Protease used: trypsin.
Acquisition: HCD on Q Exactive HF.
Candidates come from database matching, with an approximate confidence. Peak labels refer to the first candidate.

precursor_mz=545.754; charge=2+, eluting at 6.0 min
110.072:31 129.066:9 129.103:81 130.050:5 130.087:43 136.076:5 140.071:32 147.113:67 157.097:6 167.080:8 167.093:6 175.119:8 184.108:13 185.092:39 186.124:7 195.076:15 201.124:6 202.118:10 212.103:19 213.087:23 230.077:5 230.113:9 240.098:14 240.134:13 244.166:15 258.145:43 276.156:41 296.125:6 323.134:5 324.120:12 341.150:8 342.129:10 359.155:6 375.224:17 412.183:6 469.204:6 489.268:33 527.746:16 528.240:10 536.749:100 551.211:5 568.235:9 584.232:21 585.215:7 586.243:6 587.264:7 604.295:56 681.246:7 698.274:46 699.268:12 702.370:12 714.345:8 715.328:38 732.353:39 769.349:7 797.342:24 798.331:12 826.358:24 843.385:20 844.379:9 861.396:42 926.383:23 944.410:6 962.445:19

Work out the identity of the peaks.
147.113	y1 +K
276.156	y2 +E
375.224	y3 +V
489.268	y4 +N
604.295	y5 +D
732.353	y6 +Q
861.396	y7 +E
962.445	y8 +T
230.113	b2 +QT
359.155	b3 +E
129.103	y1-H2O
130.087	y1-NH3
258.145	y2-H2O
587.264	y5-NH3
714.345	y6-H2O
715.328	y6-NH3
843.385	y7-H2O
212.103	b2-H2O
213.087	b2-NH3
341.150	b3-H2O
342.129	b3-NH3
469.204	b4-H2O
584.232	b5-H2O
585.215	b5-NH3
698.274	b6-H2O
797.342	b7-H2O
798.331	b7-NH3
926.383	b8-H2O
202.118	a2
536.749	prec-H2O++
230.077	int. DN

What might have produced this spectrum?
QTEQDNVEK (confidence 99%)

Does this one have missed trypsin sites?
None present.

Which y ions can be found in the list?
y1, y2, y3, y4, y5, y6, y7 and y8.

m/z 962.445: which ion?
The ion y8 accounts for m/z 962.445: the last 8 residues (TEQDNVEK), charge 1+.

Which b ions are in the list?
b2 and b3.